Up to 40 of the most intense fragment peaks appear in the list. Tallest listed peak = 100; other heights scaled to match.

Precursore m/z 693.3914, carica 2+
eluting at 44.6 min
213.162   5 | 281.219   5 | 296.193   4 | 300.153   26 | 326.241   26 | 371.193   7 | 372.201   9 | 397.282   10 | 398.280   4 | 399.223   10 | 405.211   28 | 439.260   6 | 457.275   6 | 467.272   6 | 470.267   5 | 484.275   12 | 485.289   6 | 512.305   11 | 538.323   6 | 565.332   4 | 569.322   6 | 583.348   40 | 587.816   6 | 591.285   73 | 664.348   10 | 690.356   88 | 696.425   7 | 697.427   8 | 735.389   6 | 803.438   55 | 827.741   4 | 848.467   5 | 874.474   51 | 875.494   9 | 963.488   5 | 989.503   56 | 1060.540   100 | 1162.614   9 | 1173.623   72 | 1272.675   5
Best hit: LVLADALVWTER
Match confidence: 0.99
Alternatives: none
Chemical formula: C64H104N16O18 | Calculated monoisotopic mass: 1384.7715 Da | Precursor mass error: -2.3 ppm | Cleavages seen: 9 of 11 | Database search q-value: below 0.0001 | Protein: Probable cytosol aminopeptidase (pepA, A0A0H3C759)
Fragment matches:
213.162   5 b2 | 281.219   5 none | 296.193   4 none | 300.153   26 int. LAD | 326.241   26 b3 | 371.193   7 int. LADA | 372.201   9 none | 397.282   10 b4 | 398.280   4 none | 399.223   10 int. VLAD | 405.211   28 y3 | 439.260   6 none | 457.275   6 none | 467.272   6 none | 470.267   5 none | 484.275   12 none | 485.289   6 none | 512.305   11 b5 | 538.323   6 none | 565.332   4 b6-H2O | 569.322   6 none | 583.348   40 b6 | 587.816   6 none | 591.285   73 y4 | 664.348   10 none | 690.356   88 y5 | 696.425   7 b7 | 697.427   8 none | 735.389   6 none | 803.438   55 y6 | 827.741   4 none | 848.467   5 none | 874.474   51 y7 | 875.494   9 none | 963.488   5 none | 989.503   56 y8 | 1060.540   100 y9 | 1162.614   9 none | 1173.623   72 y10 | 1272.675   5 y11

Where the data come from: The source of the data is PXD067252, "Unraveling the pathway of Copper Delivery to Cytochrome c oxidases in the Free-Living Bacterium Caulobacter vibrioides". The sample analysed here came from Caulobacter vibrioides NA1000. Sample details: strain: NA1000; material: whole cells. The peptides result from digestion with trypsin. The data come from timsTOF Pro.